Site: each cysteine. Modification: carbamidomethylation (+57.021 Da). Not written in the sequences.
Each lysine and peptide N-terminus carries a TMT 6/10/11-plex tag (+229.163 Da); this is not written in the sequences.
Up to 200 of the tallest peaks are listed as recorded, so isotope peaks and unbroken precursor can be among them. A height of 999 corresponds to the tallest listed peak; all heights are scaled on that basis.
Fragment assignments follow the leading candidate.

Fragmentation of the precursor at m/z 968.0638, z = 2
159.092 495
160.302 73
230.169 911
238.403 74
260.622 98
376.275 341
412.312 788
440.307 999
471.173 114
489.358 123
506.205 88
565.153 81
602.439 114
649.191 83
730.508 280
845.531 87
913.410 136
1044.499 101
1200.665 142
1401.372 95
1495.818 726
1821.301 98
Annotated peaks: whole tag (230.169), y1 (376.275), a2 (412.312), b2 (440.307), internal PEED (471.173), y2 (489.358), y3 (602.439), y4 (730.508), y5 (845.531), y8 (1200.665), y11 (1495.818)
Call: PLPPTPEEDQILK (99%)
Mods: only the fixed ones
Chemical formula: C83[13C]8H149N17[15N]2O26
Mass error: +0.0 ppm
Share of listed intensity explained: 76%
Bond coverage: 7 of 12
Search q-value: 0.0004
From protein: Tyrosine-protein kinase BTK (BTK, Q06187)
Location: 187-199
Species: Homo sapiens
Observed mass: 1934.113 Da
Order not fixed by the main ion series: P1-L2, P3-T5, P6-E8

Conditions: Sample from Homo sapiens. Sample conditions: material: lysate mix of HEK293, K-562, HepG2 cells and placenta; method: kinobeads pull-down, TMT labelled. The peptides come from proteins digested with trypsin.